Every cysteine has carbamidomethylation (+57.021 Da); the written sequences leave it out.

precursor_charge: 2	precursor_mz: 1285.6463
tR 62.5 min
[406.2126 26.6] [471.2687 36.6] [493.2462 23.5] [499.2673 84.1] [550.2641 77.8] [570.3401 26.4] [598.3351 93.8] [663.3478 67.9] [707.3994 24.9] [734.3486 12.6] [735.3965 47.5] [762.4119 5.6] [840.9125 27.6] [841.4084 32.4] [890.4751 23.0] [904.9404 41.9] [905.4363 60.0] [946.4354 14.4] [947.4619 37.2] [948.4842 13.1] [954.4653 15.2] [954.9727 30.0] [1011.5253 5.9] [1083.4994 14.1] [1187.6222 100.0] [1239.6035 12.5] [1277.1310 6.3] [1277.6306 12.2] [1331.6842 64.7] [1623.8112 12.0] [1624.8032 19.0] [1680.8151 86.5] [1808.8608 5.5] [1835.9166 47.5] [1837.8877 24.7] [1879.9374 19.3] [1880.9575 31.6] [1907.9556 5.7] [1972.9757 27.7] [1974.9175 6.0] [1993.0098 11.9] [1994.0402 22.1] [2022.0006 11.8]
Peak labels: {"406.2126": "y_3", "471.2687": "a_4", "493.2462": "y_4", "499.2673": "b_4", "550.2641": "y_5", "570.3401": "a_5", "598.3351": "b_5", "663.3478": "y_6", "707.3994": "a_6", "734.3486": "y_13^2+", "735.3965": "b_6", "762.4119": "y_7", "840.9125": "b_14^2+", "841.4084": "b_14^2+ iso1", "890.4751": "y_8", "904.9404": "b_15^2+", "905.4363": "b_15^2+ iso1", "947.4619": "b_8", "954.4653": "b_16^2+", "954.9727": "b_16^2+ iso1", "1239.6035": "y_11", "1277.1310": "p-NH3^2+", "1277.6306": "p-NH3^2+ iso1", "1331.6842": "b_11", "1623.8112": "y_14", "1624.8032": "y_14 iso1", "1680.8151": "b_14", "1808.8608": "b_15", "1835.9166": "y_16", "1879.9374": "a_16", "1907.9556": "b_16", "1972.9757": "y_17"}
Candidate peptides:
1. FTLHVHPDRLDYADQVLGSCVK	very high
Modified residues: only the fixed ones
Formula: C114H176N32O34S
Theoretical neutral mass: 2569.2747 Da
Intensity explained: 81%
Backbone bonds with an ion: 12 of 21
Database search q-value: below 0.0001
Neutral mass: 2569.278 Da
Order not shown by the fragments: F1-H4, P7-D8, L10-D11, Y12-D14, C20-K22

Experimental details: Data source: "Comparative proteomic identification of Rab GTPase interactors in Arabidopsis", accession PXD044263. The sample was sourced from Arabidopsis thaliana. The sample: strain: Col-0; material: roots; treatment: naphthyl acetic acid; dose: 5 µM; time: 3 days after treatment (17 days growth); medium: 0.3x Murashige and Skoog, 1% sucrose, liquid; extract: anti-GFP co-immunoprecipitation of crosslinked microsomes. Peptides were generated by digestion with trypsin. Spectra were acquired on Q Exactive.